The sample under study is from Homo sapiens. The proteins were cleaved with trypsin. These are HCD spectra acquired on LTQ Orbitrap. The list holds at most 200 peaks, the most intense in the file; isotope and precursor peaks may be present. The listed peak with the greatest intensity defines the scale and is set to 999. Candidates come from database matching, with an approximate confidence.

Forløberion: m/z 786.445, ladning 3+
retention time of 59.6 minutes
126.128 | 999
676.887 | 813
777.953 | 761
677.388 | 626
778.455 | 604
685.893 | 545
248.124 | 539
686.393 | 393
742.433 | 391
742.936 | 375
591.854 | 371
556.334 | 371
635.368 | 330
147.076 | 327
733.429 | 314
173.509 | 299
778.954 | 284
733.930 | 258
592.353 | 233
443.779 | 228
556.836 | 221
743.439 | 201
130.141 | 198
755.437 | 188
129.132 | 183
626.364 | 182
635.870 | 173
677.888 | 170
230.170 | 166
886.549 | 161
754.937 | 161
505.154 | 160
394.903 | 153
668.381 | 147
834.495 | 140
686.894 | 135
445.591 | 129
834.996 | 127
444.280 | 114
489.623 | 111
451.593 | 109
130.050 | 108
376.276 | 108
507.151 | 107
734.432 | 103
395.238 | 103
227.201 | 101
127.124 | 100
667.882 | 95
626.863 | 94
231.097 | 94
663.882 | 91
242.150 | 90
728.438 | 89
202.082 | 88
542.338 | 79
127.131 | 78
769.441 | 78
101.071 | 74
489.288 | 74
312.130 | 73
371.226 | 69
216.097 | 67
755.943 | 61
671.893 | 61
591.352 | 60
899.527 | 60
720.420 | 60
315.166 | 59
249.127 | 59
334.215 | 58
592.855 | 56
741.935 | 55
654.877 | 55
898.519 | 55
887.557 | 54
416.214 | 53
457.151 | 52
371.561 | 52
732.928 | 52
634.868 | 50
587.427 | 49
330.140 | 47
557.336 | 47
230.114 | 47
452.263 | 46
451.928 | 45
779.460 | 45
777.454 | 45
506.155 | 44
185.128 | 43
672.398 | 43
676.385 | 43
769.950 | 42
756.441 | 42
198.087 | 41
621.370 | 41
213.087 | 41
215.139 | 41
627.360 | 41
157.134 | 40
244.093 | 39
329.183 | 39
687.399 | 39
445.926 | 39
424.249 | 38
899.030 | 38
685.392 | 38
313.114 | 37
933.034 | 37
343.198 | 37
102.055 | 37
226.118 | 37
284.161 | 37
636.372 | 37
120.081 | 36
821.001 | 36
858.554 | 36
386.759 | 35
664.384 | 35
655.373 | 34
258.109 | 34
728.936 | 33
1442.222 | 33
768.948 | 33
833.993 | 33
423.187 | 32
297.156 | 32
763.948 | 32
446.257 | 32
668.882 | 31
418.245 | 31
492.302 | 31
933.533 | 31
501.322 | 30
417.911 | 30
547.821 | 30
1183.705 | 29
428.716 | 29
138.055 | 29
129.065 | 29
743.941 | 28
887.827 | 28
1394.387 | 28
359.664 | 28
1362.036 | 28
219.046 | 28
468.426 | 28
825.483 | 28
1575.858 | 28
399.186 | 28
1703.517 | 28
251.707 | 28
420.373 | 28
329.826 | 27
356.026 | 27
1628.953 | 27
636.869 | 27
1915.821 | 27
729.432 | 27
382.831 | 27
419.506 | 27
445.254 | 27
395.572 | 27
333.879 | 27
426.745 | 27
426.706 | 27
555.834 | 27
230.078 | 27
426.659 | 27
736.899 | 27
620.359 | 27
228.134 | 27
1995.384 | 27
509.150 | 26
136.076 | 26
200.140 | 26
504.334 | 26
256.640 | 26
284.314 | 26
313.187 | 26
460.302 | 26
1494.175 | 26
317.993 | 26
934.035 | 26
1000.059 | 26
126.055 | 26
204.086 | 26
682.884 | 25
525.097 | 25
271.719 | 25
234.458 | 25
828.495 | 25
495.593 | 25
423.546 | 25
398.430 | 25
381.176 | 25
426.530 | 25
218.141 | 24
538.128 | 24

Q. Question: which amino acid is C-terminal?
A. Glutamine, i.e. Q.

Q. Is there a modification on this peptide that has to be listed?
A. Yes, specifically a TMT 6/10/11-plex tag on the N-terminus and a TMT 6/10/11-plex tag on K1.

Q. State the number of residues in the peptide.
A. Peptide length = 19 residues.

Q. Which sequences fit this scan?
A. (+229.16)-K(+229.16)GAGNPQASTLALQSNITQ
Assignment confidence: near certain, 99%
Other candidates: none found

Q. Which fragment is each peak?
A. tag reporter at 126.128, b10-H2O^2 at 676.887, b12^2 at 777.953, b10-H2O^2 isotope at 677.388, b12^2 isotope at 778.455, b10^2 at 685.893, y2 at 248.124, b10^2 isotope at 686.393, b11^2 at 742.433, b11^2 isotope at 742.936, b8^2 at 591.854, b7^2 at 556.334, b9^2 at 635.368, y1 at 147.076, b11-H2O^2 at 733.429, b12^2 2nd isotope at 778.954, b11-H2O^2 isotope at 733.930, b8^2 isotope at 592.353, b5^2 at 443.779, b7^2 isotope at 556.836, b11^2 2nd isotope at 743.439, tag reporter at 130.141, tag reporter at 129.132, b9-H2O^2 at 626.364, b9^2 isotope at 635.870, b10-H2O^2 2nd isotope at 677.888, whole tag at 230.170, b5 at 886.549, b13^2 at 834.495, b10^2 2nd isotope at 686.894, b13^2 isotope at 834.996, b5^2 isotope at 444.280, b11-H2O^2 2nd isotope at 734.432, tag reporter at 127.124, b9-H2O^2 isotope at 626.863, y2-NH3 at 231.097, int(LQ) at 242.150, int(SN) at 202.082, tag reporter at 127.131, b12-NH3^2 at 769.441, immonium Q at 101.071, int(QSN-H2O) at 312.130, int(QS) at 216.097, int(SNI) at 315.166, y2 isotope at 249.127, b8^2 2nd isotope at 592.855, b14^2 at 898.519, b5 isotope at 887.557, int(SNIT) at 416.214, b1 at 587.427, int(QSN) at 330.140, b7^2 2nd isotope at 557.336, y2-H2O at 230.114, b12^2 3rd isotope at 779.460, int(LA) at 185.128, b12-NH3^2 isotope at 769.950, int(QS-H2O) at 198.087, int(TL) at 215.139, b9-H2O^2 2nd isotope at 627.360, int(LA-CO) at 157.134, int(LQS) at 329.183, b10^2 3rd isotope at 687.399, b15-H2O^2 at 933.034, y3-H2O at 343.198, int(PQ) at 226.118, b9^2 2nd isotope at 636.372, a5 at 858.554, b4^2 at 386.759, b12-H2O^2 at 768.948, int(PQA) at 297.156, b6^2 at 492.302, b15-H2O^2 isotope at 933.533, b7-NH3^2 at 547.821, y1-H2O at 129.065, b11^2 3rd isotope at 743.941, b13-H2O^2 at 825.483, b9^2 3rd isotope at 636.869, int(NI) at 228.134, int(NI-CO) at 200.140, int(ALQ) at 313.187, b15-H2O^2 2nd isotope at 934.035

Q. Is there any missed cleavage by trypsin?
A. The number of missed sites is 1: after K1.

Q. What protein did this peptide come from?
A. Treacle protein (TCOF1, Q13428), residues 1279 to 1297.